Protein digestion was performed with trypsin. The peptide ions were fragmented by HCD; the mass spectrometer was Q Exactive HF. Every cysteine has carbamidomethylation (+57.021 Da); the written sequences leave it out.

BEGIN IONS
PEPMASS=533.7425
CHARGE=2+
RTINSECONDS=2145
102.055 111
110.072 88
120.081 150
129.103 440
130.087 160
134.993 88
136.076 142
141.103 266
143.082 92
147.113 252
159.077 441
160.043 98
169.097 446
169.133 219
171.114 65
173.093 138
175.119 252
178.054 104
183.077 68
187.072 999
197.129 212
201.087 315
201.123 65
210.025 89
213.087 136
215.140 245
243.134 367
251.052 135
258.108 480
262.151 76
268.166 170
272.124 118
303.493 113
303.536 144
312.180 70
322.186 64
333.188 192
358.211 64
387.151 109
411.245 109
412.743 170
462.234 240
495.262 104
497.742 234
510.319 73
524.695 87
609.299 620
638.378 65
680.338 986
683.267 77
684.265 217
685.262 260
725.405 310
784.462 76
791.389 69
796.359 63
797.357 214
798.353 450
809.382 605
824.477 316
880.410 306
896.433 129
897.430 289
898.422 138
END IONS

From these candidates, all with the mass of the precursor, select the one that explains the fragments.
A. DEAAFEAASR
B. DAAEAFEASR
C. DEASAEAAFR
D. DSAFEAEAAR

Option B, DAAEAFEASR.

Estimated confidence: 99%
Matched peaks: 102.055 imm. E, 120.081 imm. F, 159.077 a_2+, 175.119 y_1+, 187.072 b_2+, 258.108 b_3+, 262.151 y_2+, 272.124 internal AAE, 333.188 y_3+, 387.151 b_4+, 462.234 y_4+, 609.299 y_5+, 680.338 y_6+, 809.382 y_7+, 880.410 y_8+